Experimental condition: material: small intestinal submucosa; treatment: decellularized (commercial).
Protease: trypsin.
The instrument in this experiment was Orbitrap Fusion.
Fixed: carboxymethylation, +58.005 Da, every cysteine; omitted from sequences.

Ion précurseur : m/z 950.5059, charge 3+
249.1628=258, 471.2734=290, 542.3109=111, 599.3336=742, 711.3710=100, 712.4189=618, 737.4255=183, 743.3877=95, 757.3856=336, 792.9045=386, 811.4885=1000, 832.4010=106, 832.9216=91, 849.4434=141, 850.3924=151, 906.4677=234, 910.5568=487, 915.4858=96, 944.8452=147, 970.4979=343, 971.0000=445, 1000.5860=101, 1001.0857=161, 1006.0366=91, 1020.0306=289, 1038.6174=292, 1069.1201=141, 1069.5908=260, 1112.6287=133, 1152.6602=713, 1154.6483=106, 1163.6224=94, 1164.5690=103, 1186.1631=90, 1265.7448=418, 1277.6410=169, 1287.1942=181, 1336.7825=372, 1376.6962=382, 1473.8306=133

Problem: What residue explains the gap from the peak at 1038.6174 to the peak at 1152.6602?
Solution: The observed gap, 114.0428, agrees with the residue mass of asparagine (N), 114.0429.

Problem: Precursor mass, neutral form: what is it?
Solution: Result 2848.496 Da; calc: (m/z − 1.00728) × 3.

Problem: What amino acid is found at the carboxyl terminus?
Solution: R = arginine.

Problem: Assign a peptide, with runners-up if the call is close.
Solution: YLN(deam)SFSHVGTGIVHAINQVVLGAPAGAR (confidence 95%)

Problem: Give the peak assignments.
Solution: {"249.1628": "a2+", "471.2734": "y5+", "542.3109": "y6+", "599.3336": "y7+", "712.4189": "y8+", "737.4255": "y15++", "757.3856": "b14++", "792.9045": "b15++", "811.4885": "y9+", "849.4434": "b16++", "850.3924": "b7+", "906.4677": "b17++", "910.5568": "y10+", "944.8452": "precursor-NH3+++", "970.4979": "b18++", "971.0000": "b18++ iso1", "1000.5860": "y21++", "1001.0857": "y21++ iso1", "1020.0306": "b19++", "1038.6174": "y11+", "1069.1201": "y22++", "1112.6287": "y23++", "1152.6602": "y12+", "1186.1631": "y24++", "1265.7448": "y13+", "1277.6410": "b12+", "1287.1942": "y26++", "1336.7825": "y14+", "1376.6962": "b13+", "1473.8306": "y15+"}

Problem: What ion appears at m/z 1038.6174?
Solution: Peak m/z 1038.6174 -> y11+: the last 11 residues (QVVLGAPAGAR), charge 1+.

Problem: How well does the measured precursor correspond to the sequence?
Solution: Theoretical m/z = 950.5067, thus error = -0.9 ppm.